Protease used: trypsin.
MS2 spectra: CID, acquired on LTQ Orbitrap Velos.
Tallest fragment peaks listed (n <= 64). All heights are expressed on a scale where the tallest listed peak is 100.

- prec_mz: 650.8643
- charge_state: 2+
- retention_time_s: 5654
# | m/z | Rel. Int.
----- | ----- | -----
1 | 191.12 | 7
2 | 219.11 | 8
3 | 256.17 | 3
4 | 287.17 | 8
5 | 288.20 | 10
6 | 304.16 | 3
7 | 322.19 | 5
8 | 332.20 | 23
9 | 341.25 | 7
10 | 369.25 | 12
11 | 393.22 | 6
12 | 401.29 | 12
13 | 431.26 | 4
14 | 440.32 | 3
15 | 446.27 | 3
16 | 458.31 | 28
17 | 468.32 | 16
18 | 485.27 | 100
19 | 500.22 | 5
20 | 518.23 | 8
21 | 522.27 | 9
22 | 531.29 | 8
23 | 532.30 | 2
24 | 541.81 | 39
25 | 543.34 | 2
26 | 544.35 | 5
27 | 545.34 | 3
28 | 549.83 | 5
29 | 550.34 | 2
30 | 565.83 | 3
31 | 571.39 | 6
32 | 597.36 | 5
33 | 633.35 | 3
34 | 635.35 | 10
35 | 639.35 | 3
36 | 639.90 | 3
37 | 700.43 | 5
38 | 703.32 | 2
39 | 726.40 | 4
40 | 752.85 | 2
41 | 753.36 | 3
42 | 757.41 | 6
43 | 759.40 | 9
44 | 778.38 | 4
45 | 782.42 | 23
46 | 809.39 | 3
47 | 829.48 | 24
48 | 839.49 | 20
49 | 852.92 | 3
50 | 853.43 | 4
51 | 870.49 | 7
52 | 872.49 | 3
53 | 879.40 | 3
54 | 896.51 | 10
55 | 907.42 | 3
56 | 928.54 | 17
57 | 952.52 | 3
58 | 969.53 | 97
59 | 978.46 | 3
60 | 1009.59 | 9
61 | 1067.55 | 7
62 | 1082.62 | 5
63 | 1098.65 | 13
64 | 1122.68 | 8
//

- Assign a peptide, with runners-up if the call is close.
  AFLPILDNLER 0.99

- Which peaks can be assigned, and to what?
  304.16	y2+
531.29	y4+
759.40	y6+
872.49	y7+
969.53	y8+
485.27	y8++
1082.62	y9+
541.81	y9++
219.11	b2+
332.20	b3+
952.52	y8-NH3+
191.12	a2+

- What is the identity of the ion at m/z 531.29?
  m/z 531.29 is assigned as y4+, that is, the last 4 residues (NLER), charge 1+.